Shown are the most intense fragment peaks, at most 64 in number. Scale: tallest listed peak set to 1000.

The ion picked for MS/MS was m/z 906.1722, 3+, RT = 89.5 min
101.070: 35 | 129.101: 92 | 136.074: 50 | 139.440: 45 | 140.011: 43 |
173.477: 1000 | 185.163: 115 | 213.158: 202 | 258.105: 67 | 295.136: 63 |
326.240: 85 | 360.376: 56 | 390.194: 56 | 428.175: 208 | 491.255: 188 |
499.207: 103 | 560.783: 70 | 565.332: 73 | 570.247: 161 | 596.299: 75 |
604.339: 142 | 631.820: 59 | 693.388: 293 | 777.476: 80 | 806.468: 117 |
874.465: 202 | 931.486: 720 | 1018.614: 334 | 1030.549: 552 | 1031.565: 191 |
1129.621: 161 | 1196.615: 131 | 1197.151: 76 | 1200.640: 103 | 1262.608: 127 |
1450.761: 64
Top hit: VIIPPGSILQPSQDAAVVGGNVLTSQR, 90%
Molecular formula: C119H202N34O38
Theoretical neutral mass: 2715.4919 Da
Mass error: +1.0 ppm
Share of listed intensity explained: 58%
Neutral mass: 2715.495 Da
Order taken from the database: V1-I2, P4-I8, L9-Q10, P11-A15, G20-V22, T24-R27
Annotated peaks: immonium Q = 101.070, a2 = 185.163, b2 = 213.158, int DAA = 258.105, b3 = 326.240, int PSQD = 428.175, y4 = 491.255, int PSQDA = 499.207, int PPGSIL = 565.332, int PSQDAA = 570.247, y5 = 604.339, b8 = 777.476, y8 = 874.465, y9 = 931.486, b10 = 1018.614, y10 = 1030.549, y11 = 1129.621, y12 = 1200.640

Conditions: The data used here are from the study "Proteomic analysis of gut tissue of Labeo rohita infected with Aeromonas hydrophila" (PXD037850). The sample comes from Labeo rohita. Conditions of this sample: material: intestine tissue; treatment: vehicle (PBS injection); time: 48 hours post infection. Digested with trypsin. Mass spectrometer: Orbitrap Fusion. Fragmentation method: HCD.